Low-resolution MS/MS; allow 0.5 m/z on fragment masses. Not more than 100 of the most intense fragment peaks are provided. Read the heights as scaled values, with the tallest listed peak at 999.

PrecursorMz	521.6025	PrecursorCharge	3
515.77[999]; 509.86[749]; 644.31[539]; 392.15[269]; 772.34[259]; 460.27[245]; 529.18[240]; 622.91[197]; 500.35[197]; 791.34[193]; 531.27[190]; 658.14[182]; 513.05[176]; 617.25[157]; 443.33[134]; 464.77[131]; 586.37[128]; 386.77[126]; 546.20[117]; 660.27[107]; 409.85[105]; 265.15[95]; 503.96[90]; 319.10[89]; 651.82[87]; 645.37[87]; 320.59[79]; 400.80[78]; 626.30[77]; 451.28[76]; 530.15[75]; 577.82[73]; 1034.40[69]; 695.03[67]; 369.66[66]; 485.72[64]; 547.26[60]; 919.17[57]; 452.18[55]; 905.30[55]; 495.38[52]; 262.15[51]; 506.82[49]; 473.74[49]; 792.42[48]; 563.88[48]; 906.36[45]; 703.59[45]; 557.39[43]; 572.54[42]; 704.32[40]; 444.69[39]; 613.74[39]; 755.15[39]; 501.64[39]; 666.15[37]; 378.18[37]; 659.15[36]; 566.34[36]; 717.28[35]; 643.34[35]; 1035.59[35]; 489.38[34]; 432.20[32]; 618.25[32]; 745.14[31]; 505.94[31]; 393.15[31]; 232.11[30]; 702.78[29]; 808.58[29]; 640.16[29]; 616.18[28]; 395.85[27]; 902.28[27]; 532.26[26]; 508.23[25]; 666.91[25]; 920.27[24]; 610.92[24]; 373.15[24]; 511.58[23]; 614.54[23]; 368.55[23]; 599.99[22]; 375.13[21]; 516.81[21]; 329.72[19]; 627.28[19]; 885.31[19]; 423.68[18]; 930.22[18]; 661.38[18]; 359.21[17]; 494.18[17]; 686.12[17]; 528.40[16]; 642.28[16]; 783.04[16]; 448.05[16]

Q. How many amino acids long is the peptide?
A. Length: 11 residues.

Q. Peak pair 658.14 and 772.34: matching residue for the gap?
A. For a gap of 114.20, the match is asparagine (N), with residue mass 114.04.

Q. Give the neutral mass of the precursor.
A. 1561.786 Da, i.e. (m/z − 1.00728) × 3.

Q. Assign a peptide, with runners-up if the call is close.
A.
1) [+229.1629]-ITSIFNEHC[+57.0215]GR (0.99)

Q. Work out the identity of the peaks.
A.
232.11	y2
265.15	y4²⁺
386.77	y6²⁺
392.15	y3
393.15	y3 13C
460.27	y7²⁺
515.77	precursor-H2O³⁺
529.18	y4
530.15	y4 13C
531.27	b3
532.26	b3 13C
586.37	b8²⁺
644.31	b4
645.37	b4 13C
658.14	y5
659.15	y5 13C
772.34	y6
791.34	b5
792.42	b5 13C
1034.40	b7
1035.59	b7 13C

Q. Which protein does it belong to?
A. GRASP65 homolog protein 1 (GRH1, Q04410), residues 112 to 122.

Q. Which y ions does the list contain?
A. y2, y3, y4, y5, y6 and y7.

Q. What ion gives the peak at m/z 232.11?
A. m/z 232.11 is labelled y2, which refers to the last 2 residues (GR), charge 1+.

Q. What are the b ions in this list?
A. b3, b4, b5, b7 and b8.